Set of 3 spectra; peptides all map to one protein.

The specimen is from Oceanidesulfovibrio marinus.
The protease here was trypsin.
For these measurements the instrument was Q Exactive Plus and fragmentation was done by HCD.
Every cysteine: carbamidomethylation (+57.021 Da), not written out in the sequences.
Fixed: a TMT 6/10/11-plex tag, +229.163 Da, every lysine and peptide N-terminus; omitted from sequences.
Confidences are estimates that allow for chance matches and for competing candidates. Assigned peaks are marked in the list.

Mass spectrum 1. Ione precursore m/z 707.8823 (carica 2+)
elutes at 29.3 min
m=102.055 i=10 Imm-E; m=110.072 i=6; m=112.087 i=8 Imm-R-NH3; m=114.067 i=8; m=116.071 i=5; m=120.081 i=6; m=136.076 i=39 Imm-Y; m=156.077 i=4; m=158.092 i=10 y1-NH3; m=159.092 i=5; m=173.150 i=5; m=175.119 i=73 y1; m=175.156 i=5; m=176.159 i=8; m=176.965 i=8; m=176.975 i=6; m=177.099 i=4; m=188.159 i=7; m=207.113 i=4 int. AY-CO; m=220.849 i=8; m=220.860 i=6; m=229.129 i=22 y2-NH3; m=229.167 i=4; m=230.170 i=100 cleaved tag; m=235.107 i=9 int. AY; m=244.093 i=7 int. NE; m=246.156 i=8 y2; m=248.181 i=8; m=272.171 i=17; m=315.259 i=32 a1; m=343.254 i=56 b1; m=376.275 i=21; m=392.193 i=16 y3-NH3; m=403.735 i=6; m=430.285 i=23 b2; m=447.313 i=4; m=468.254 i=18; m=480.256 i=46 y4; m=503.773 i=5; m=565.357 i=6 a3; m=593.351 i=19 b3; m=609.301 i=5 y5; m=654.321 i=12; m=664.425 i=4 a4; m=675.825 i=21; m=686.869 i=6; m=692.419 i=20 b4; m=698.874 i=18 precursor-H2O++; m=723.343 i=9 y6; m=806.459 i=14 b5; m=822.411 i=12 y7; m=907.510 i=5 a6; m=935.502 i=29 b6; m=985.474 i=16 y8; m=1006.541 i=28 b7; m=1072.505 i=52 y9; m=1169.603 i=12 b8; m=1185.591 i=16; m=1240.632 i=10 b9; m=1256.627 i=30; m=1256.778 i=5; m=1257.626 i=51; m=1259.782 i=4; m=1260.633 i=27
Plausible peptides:
#1 LSYVNEAYAR, almost certain

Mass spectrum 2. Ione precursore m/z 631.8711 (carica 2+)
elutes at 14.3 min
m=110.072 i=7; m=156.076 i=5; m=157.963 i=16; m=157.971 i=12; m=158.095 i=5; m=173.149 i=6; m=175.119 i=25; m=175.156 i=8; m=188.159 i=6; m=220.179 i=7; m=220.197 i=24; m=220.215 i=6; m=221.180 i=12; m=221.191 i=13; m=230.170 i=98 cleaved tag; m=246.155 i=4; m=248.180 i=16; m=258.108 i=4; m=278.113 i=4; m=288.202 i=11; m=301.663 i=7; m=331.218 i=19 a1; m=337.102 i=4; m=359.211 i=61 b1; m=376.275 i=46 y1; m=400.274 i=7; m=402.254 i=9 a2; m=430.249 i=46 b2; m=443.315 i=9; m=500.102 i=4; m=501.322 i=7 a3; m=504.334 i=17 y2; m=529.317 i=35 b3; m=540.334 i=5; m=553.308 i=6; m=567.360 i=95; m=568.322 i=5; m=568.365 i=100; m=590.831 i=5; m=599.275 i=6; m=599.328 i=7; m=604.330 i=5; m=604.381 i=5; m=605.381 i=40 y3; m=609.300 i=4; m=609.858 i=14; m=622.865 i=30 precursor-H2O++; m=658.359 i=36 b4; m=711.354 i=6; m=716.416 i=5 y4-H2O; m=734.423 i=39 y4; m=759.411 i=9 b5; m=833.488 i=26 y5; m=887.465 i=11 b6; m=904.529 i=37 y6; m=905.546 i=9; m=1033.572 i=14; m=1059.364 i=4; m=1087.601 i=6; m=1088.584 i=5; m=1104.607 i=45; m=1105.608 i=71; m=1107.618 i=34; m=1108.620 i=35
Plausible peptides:
#1 EAVETQK, almost certain

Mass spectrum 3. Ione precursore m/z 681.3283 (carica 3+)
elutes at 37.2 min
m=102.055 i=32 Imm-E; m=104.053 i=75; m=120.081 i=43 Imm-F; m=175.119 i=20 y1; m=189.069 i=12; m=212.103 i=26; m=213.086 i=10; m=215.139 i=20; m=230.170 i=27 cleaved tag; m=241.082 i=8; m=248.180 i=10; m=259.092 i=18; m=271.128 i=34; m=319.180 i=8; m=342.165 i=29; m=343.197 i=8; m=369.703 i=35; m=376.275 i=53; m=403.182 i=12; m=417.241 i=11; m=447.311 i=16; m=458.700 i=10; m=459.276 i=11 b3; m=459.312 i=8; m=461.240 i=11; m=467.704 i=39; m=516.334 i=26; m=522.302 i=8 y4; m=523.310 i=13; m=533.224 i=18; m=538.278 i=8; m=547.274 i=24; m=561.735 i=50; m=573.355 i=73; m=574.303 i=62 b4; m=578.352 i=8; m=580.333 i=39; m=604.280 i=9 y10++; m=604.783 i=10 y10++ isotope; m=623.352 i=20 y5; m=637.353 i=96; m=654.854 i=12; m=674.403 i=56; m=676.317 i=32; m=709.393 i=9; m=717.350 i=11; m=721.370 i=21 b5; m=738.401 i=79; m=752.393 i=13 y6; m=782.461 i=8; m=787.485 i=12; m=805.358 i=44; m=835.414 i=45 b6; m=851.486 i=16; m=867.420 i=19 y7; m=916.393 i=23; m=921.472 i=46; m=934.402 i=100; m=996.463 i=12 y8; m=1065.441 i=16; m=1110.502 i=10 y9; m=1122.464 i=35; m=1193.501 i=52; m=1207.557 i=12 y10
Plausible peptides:
#1 TGADFNPNEDETSLFR, almost certain

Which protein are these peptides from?
histidine kinase (DQK91_00690, A0A6P1ZL03).

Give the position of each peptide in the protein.
EAVETQK (117-123), LSYVNEAYAR (197-206), TGADFNPNEDETSLFR (505-520).

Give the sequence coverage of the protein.
33 of 970 residues covered (3%).